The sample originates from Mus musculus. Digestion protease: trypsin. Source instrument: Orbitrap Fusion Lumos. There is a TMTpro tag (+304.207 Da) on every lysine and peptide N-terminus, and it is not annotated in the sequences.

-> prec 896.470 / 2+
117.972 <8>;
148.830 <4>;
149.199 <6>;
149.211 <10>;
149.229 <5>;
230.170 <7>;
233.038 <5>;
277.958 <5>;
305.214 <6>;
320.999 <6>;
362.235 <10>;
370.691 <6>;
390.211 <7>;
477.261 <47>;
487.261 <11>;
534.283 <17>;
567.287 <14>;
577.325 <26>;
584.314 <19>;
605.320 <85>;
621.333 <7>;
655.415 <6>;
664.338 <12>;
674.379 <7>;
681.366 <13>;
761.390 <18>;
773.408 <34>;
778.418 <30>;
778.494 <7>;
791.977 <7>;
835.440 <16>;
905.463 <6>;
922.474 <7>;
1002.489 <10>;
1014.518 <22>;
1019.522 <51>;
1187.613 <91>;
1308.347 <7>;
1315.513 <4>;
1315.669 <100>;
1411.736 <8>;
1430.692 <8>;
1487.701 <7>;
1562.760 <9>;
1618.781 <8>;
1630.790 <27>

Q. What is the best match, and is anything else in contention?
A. GDGAPAPSGPPPPGTGR
Confidence: 0.99

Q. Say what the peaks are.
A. 1315.669 (y15), 1187.613 (y13), 605.320 (b4), 1019.522 (y11), 477.261 (b2), 773.408 (b6), 778.418 (y8), 577.325 (a4), 1014.518 (b9), 584.314 (y6), 761.390 (y8-NH3), 534.283 (b3), 835.440 (y9), 567.287 (y6-NH3), 681.366 (y7), 664.338 (y7-NH3), 487.261 (y5), 1002.489 (y11-NH3), 362.235 (b1), 1430.692 (y16), 922.474 (y10), 390.211 (y4), 305.214 (cleaved tag)

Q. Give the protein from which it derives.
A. Receptor expression-enhancing protein 1 (Reep1, Q8BGH4), residues 161 to 177.

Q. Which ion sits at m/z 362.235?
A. At m/z 362.235 the ion is b1, which denotes the first residue (G), charge 1+.

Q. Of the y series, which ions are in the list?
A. y4, y5, y6, y7, y8, y9, y10, y11, y13, y15 and y16.

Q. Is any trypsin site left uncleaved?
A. No missed sites.